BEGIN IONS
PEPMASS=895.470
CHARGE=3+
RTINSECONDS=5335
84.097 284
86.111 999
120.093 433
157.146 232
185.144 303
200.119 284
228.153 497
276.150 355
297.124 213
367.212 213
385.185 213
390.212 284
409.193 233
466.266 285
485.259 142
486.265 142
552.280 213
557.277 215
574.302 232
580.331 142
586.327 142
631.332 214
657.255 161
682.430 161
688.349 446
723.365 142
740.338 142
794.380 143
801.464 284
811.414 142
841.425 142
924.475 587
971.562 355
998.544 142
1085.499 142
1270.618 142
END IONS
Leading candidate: AIAQNAQNIFQALMQAGILGGLANEK (prob. 90%)
Mods: none; Molecular formula: C117H194N34O36S; Monoisotopic mass: 2683.4116 Da; Share of listed intensity explained: 42%; Cleavages seen: 10 of 25; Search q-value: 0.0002; Order not shown by the fragments: A1-N8, F10-A12, L13-A16, G17-I18, L22-A23, E25-K26
Peaks accounted for: 924.48 b9, 688.35 y7, 276.15 y2, 971.56 y10, 390.21 y3, 801.46 y8, 574.30 y5, 557.28 y5-NH3, 631.33 y6, 367.21 b4-NH3, 552.28 b6-NH3, 794.38 b8-NH3, 486.27 y10++, 811.41 b8, 1270.62 b12

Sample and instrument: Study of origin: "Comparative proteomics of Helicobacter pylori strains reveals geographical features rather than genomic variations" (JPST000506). Conditions of this sample: organism: Helicobacter pylori. Digestion enzyme: trypsin.